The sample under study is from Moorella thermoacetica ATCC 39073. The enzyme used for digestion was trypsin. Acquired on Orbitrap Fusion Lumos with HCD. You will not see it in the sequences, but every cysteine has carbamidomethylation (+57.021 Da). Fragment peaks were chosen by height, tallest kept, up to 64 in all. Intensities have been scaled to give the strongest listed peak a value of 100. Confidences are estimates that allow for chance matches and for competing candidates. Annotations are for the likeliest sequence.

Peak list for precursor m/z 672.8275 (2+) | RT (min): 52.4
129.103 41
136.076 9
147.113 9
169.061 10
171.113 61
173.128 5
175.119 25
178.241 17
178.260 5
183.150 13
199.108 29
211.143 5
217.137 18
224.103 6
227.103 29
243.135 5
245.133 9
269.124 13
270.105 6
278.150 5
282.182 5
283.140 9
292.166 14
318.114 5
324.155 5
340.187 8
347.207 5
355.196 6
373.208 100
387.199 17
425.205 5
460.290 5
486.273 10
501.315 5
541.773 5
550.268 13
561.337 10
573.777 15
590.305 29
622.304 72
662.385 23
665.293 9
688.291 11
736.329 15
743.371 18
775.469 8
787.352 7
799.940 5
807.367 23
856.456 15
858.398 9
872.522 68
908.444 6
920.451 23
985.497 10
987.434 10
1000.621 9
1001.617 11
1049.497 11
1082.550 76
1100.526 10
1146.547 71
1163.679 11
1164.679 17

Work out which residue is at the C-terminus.
Arginine, written R.

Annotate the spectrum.
175.119: y1 +R; 550.268: y4 +LM(ox)D; 665.293: y5 +D; 736.329: y6 +A; 807.367: y7 +A; 920.451: y8 +L; 1049.497: y9 +E; 1146.547: y10 +P; 573.777: y10^2+; 622.304: y11^2+ +P; 199.108: b2 +TP; 425.205: b4 +PE; 743.371: y7-CH4SO; 856.456: y8-CH4SO; 985.497: y9-CH4SO; 1082.550: y10-CH4SO; 590.305: y11-CH4SO^2+; 278.150: b3-H2O; 171.113: a2; 324.155: internal PPE; 340.187: internal PEL

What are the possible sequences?
TPPELAADLM(ox)DR (prob. 99%)
Further peaks fit a co-eluting peptide: MIIEAVGEDPDR, charge 2, m/z 672.83; its peaks: 245.133: b2; 387.199: y3; 688.291: y6; 858.398: y8; 987.434: y9; 1100.526: y10